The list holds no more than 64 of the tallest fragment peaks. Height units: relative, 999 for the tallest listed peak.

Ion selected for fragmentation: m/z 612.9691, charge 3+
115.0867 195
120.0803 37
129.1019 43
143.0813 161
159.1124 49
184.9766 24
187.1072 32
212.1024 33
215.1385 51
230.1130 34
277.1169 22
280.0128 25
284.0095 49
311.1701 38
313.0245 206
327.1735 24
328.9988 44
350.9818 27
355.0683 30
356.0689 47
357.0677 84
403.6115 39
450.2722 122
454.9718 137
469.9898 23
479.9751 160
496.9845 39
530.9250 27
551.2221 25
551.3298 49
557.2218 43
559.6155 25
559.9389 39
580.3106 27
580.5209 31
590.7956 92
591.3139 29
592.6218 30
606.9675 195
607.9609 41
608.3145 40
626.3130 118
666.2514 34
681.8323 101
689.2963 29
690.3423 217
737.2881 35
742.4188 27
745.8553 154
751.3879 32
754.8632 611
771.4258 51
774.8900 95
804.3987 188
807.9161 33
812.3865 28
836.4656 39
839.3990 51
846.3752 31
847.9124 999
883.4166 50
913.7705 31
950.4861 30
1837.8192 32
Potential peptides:
1. AASVEQATENFLEKGDK, 0.99
Modifications: none
Elemental formula: C78H125N21O30
Calculated mass: 1835.8901 Da
Precursor mass error: -2.5 ppm
Cleavages seen: 7 of 16
Source protein: Catenin alpha-1 (CTNNA1, P35221)
Location: 62-78
Protein's organism: Homo sapiens
What each peak is: a2 (115.0867), imm F (120.0803), y1-H2O (129.1019), b2 (143.0813), int(SV-CO) (159.1124), int(SV) (187.1072), b3-H2O (212.1024), b3 (230.1130), b4-H2O (311.1701), y10^2 (590.7956), precursor-H2O^3 (606.9675), y11^2 (626.3130), y12-NH3^2 (681.8323), y12^2 (690.3423), y13-H2O^2 (745.8553), y13^2 (754.8632), y14^2 (804.3987), y15-NH3^2 (839.3990), y15^2 (847.9124), y8 (950.4861)

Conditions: Species sampled: Homo sapiens. Method used for fragmentation: HCD.